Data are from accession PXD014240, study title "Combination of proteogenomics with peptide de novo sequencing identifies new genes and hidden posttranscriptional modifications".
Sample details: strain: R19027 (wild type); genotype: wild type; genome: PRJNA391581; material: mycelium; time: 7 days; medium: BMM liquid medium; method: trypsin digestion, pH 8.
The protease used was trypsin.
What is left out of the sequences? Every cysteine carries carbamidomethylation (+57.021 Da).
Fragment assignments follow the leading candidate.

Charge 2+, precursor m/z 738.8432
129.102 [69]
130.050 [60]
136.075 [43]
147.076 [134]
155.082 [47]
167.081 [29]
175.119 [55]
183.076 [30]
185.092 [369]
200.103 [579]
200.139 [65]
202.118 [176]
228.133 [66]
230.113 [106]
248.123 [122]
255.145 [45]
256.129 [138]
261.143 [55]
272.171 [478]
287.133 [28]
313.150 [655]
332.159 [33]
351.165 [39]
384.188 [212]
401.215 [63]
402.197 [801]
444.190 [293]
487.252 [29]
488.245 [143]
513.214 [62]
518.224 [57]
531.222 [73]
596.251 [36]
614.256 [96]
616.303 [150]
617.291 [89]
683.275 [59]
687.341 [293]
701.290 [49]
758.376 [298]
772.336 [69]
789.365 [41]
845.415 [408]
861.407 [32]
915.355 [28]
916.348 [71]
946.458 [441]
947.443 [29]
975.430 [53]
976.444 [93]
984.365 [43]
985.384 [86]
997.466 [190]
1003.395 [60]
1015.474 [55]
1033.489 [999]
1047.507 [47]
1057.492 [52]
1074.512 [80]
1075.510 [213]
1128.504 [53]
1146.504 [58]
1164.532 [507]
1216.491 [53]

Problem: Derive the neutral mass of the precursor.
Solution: 1475.672 Da = 2 × (m/z − 1.00728).

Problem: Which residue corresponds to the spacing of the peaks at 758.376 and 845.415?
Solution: The gap equals 87.039 and corresponds to serine (S), which has a residue mass of 87.032.

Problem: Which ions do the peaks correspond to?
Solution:
y1 +R: 175.119
y2 +P: 272.171
y3 +E: 401.215
y4 +S: 488.245
y5 +Q: 616.303
y6 +A: 687.341
y7 +A: 758.376
y8 +S: 845.415
y9 +T: 946.458
y10 +S: 1033.489
y11 +M: 1164.532
b2 +[Acetyl]-AA: 185.092
b3 +Q: 313.150
b4 +M: 444.190
b5 +S: 531.222
y2-NH3: 255.145
y3-NH3: 384.188
y10-H2O: 1015.474
b2-H2O: 167.081
b5-H2O: 513.214
b6-H2O: 614.256
b7-H2O: 701.290
b8-H2O: 772.336
int AQ: 200.103
int SAA: 230.113
int AQS: 287.133

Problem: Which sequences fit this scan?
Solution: [Acetyl]-AAQMSTSAAQSEPR [confident]

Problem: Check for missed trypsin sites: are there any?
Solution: No site was missed.

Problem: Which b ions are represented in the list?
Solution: b2, b3, b4 and b5.

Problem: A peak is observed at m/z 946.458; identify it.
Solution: At m/z 946.458: y9, corresponding to the last 9 residues (TSAAQSEPR), charge 1+.